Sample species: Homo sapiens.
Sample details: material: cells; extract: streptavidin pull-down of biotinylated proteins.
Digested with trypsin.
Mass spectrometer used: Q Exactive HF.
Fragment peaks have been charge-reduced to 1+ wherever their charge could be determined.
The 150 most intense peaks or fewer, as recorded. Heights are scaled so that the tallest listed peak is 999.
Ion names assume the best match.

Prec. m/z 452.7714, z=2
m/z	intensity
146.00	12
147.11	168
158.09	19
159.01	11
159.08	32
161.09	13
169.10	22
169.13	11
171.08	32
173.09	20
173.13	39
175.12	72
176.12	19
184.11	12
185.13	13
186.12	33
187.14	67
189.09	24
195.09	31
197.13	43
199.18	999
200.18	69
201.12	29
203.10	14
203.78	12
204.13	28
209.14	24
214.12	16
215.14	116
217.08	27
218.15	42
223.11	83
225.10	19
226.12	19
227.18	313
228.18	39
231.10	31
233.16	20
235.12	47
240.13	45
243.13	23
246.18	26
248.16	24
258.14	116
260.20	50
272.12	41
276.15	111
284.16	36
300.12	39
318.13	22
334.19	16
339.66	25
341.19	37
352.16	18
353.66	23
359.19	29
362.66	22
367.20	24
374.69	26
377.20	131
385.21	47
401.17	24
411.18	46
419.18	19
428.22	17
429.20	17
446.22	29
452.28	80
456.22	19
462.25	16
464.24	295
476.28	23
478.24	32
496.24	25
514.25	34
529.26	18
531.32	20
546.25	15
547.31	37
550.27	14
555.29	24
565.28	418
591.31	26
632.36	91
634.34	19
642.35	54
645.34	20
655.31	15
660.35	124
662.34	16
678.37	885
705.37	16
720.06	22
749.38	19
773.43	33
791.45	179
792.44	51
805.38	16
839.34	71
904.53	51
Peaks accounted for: 147.11 [y1], 276.15 [y2], 377.20 [y3], 464.24 [y4], 565.28 [y5], 678.37 [y6], 791.45 [y7], 227.18 [b2], 258.14 [y2-H2O], 359.19 [y3-H2O], 446.22 [y4-H2O], 660.35 [y6-H2O], 199.18 [a2], 904.53 [parent], 161.09 [int(TS-CO)], 171.08 [int(TS-H2O)], 187.14 [int(LT-CO)], 189.09 [int(TS)], 197.13 [int(LT-H2O)], 203.10 [int(TE-CO)], 215.14 [int(LT)], 231.10 [int(TE)], 300.12 [int(STE-H2O)], 318.13 [int(STE)], 200.18 [a2 iso1], 228.18 [b2 iso1]
Top candidate: LLLTSTEK, 99%
Mass error: +0.6 ppm
Matched intensity: 67%
Backbone bonds with an ion: 7 of 7
Source protein: tRNA methyltransferase 10 homolog C (TRMT10C, Q7L0Y3)
Residues: 269-276
Organism: Homo sapiens
Precursor neutral mass: 903.528 Da